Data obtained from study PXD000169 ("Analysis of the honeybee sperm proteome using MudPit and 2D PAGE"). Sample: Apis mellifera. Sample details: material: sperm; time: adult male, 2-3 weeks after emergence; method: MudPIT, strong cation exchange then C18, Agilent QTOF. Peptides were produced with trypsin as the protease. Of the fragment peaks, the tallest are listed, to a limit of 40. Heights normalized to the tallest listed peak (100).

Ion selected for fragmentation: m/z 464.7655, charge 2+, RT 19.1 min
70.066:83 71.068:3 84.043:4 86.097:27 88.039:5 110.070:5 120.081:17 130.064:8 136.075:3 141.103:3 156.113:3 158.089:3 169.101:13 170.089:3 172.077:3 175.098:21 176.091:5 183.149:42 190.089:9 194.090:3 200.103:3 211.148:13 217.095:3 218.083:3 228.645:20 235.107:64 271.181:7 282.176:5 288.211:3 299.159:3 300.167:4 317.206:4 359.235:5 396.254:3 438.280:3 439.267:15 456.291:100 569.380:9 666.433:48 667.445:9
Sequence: DFPLPAIR
Estimated confidence: 0.99
Calculated monoisotopic mass: 927.5178 Da
Precursor error: -1.5 ppm
Intensity explained: 85%
Bond coverage: 5 of 7
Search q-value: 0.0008
Neutral mass: 927.516 Da
Peptide ends: one end was not made by the enzyme
Stretches of unproven order: D1-F2, I7-R8
Peak annotations: y4 456.291, Imm-P 70.066, a2 235.107, y6 666.433, internal PL-28 183.149, Imm-L/I 86.097, y4(2+) 228.645, Imm-F 120.081, y4-17 439.267, internal PL 211.148, internal PA 169.101, y6 iso1 667.445, y5 569.380, y2-17 271.181, a1 88.039, internal LPA 282.176, y3 359.235, Imm-P iso1 71.068, y4-18 438.280, y1-17 158.089, internal PA-28 141.103, y2 288.211